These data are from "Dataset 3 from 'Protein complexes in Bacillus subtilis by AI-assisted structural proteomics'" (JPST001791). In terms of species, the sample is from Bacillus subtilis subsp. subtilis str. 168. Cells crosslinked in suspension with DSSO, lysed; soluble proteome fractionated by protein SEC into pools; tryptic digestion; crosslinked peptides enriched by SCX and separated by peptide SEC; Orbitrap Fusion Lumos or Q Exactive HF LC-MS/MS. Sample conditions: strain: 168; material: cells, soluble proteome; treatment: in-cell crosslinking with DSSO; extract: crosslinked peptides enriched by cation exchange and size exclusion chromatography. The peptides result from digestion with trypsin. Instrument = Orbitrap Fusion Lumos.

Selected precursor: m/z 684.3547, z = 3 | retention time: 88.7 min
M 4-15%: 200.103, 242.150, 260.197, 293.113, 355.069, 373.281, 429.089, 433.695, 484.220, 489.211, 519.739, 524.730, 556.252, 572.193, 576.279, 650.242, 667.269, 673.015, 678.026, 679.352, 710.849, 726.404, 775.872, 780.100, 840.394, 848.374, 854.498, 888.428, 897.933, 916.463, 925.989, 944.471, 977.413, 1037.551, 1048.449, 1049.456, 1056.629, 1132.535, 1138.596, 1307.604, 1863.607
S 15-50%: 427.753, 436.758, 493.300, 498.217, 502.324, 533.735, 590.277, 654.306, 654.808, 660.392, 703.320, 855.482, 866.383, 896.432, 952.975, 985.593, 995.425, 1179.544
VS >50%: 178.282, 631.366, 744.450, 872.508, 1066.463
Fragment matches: 260.197 y2, 373.281 y3, 502.324 y4, 631.366 y5, 744.450 y6, 872.508 y7, 436.758 y7^2+, 985.593 y8, 493.300 y8^2+, 1056.629 y9, 925.989 y15^2+, 556.252 b5, 703.320 b6, 866.383 b7, 433.695 b7^2+, 995.425 b8, 498.217 b8^2+, 1066.463 b9, 533.735 b9^2+, 1179.544 b10, 590.277 b10^2+, 1307.604 b11, 654.306 b11^2+, 710.849 b12^2+, 896.432 b15^2+, 952.975 b16^2+, 854.498 y7-H2O, 855.482 y7-NH3, 427.753 y7-H2O^2+, 848.374 b7-H2O, 977.413 b8-H2O, 489.211 b8-H2O^2+, 1048.449 b9-H2O, 524.730 b9-H2O^2+, 242.150 internal-LQ, 293.113 internal-YE, 654.808 b11^2+ isotope, 1049.456 b9-H2O isotope
Best hit: EAAHFFYEALQIEELIK
Confidence in the match: almost certain
Alternatives: none in contention
Modified residues: none; Theoretical neutral mass: 2050.0411 Da; Intensity explained: 76%; Protein: Regulatory protein RapG (rapG, O32294); Location: 344-360; Organism: Bacillus subtilis; Precursor neutral mass: 2050.042 Da; Stretches of unproven order: E1-A2, A3-F5